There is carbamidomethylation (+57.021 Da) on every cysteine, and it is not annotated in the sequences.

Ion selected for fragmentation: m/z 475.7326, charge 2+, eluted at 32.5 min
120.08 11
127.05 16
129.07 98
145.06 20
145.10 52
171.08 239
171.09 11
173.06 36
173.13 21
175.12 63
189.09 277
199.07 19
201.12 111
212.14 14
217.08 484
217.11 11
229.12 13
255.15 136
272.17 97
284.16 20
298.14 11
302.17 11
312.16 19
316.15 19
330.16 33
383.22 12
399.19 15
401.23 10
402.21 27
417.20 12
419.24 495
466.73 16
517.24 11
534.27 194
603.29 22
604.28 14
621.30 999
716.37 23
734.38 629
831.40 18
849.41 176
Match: TDISDFPR (near certain)
Modifications: none
Calculated monoisotopic mass: 949.4505 Da
Explained intensity: 88%
Backbone bonds with an ion: 7 of 7
Protein's organism: Danio rerio
Neutral mass: 949.451 Da
Fragment annotation:
mz,ion
120.08,immonium F
173.13,int(IS-CO)
175.12,y1
189.09,a2
199.07,b2-H2O
201.12,int(IS)
217.08,b2
229.12,int(DI)
255.15,y2-NH3
272.17,y2
298.14,int(DIS-H2O)
302.17,a3
312.16,b3-H2O
316.15,int(DIS)
330.16,b3
399.19,b4-H2O
401.23,y3-H2O
402.21,y3-NH3
417.20,b4
419.24,y3
466.73,prec-H2O++
517.24,y4-NH3
534.27,y4
603.29,y5-H2O
604.28,y5-NH3
621.30,y5
716.37,y6-H2O
734.38,y6
831.40,y7-H2O
849.41,y7

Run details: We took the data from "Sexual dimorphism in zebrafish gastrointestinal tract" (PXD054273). Material from Danio rerio was analysed. Experimental condition: material: gastrointestinal tract. Digestion enzyme: trypsin. Peptides were fragmented with HCD and the spectra were recorded on Q Exactive HF.